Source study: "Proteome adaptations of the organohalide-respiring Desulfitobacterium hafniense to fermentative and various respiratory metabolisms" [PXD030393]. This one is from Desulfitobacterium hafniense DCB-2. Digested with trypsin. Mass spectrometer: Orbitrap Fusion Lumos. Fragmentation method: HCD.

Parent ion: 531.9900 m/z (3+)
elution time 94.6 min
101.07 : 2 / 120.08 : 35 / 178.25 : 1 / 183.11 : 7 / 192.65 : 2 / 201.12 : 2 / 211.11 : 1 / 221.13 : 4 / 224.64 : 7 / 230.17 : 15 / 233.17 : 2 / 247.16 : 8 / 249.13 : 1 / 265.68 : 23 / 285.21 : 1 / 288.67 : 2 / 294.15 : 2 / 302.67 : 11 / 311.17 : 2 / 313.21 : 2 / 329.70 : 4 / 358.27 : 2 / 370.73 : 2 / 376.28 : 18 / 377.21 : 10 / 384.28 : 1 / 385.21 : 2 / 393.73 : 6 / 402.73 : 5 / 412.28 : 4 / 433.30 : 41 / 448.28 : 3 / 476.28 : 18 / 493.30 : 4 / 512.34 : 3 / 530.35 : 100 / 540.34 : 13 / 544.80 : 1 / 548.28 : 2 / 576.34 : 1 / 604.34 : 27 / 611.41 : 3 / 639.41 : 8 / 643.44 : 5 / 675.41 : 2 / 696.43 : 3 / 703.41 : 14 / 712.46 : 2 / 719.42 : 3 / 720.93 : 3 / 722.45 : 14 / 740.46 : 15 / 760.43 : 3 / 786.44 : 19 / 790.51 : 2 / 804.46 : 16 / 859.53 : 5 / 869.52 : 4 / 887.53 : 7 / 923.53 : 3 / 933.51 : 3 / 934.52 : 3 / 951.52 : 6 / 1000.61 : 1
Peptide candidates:
* [TMT6plex]-M[Oxidation]VQVTFLPGK[TMT6plex] [99%]
PTMs: a TMT 6/10/11-plex tag on the N-terminus, oxidation on M1 and a TMT 6/10/11-plex tag on K10
Elemental formula: C68[13C]8H126N14[15N]2O18S
Theoretical neutral mass: 1592.9366 Da
Cleavages seen: 9 of 9
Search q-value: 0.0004
Observed mass: 1592.948 Da
Fragment matches: 376.28 y1, 433.30 y2, 530.35 y3, 265.68 y3^2, 643.44 y4, 790.51 y5, 377.21 b1, 476.28 b2, 604.34 b3, 703.41 b4, 804.46 b5, 951.52 b6, 358.27 y1-H2O, 512.34 y3-H2O, 412.28 b2-CH4SO, 540.34 b3-CH4SO, 639.41 b4-CH4SO, 740.46 b5-CH4SO, 786.44 b5-H2O, 887.53 b6-CH4SO, 933.51 b6-H2O, 1000.61 b7-CH4SO, 448.28 a2, 576.34 a3, 675.41 a4, 923.53 a6, 183.11 int(VT-H2O), 201.12 int(VT), 221.13 int(TF-CO), 249.13 int(TF), 101.07 Q immonium, 120.08 F immonium, 230.17 intact tag, 934.52 b6-H2O isotope